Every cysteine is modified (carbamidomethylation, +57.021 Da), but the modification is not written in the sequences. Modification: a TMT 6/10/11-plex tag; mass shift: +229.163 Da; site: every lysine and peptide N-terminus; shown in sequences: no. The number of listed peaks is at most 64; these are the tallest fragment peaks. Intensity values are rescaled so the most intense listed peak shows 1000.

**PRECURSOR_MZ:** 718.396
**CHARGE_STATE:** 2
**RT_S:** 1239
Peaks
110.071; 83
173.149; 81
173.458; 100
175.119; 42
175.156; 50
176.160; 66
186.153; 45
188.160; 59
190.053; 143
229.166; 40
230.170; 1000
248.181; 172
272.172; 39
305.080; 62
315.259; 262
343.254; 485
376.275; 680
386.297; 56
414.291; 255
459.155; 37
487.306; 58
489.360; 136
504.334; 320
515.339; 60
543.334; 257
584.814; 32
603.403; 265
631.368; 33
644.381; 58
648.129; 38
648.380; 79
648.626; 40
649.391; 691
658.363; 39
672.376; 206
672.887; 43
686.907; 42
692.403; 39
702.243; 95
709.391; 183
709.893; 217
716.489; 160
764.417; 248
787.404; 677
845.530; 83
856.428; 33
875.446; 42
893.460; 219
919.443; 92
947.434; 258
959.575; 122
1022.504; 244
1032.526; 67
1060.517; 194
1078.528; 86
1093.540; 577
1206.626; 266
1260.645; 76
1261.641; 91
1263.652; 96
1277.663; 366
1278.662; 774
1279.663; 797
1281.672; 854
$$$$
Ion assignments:
230.17: whole tag
315.26: a1
343.25: b1
376.28: y1
386.30: a2
414.29: b2
489.36: y2
515.34: a3
543.33: b3
644.38: a4
649.39: y3
672.38: b4
709.39: precursor-H2O^2
709.89: precursor-H2O^2+i
764.42: y4
787.40: b5
875.45: y5-H2O
893.46: y5
919.44: a6
947.43: b6
1022.50: y6
1032.53: a7
1060.52: b7
1093.54: y7
What it could be: {"LAEEDCIK": "99%"}
Modified residues: only the fixed ones | Elemental formula: C56[13C]8H108N12[15N]2O20S | Intensity explained: 55% | Protein match: Adenylate kinase 8 (AK8, Q96MA6) | Residues: 126-133 | Taxon: Homo sapiens | Observed mass: 1434.777 Da | Residues the ladder does not order: none

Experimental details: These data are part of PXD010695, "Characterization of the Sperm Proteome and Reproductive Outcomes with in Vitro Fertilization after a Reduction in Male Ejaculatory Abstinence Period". This one is from Homo sapiens. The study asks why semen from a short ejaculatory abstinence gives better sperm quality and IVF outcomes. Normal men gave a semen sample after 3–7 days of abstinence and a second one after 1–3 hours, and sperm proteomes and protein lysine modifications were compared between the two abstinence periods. Sample details: material: sperm from semen; clinical group: normal. Digestion of the proteins employed trypsin. The measurements used Orbitrap Fusion as the mass spectrometer and HCD for fragmentation.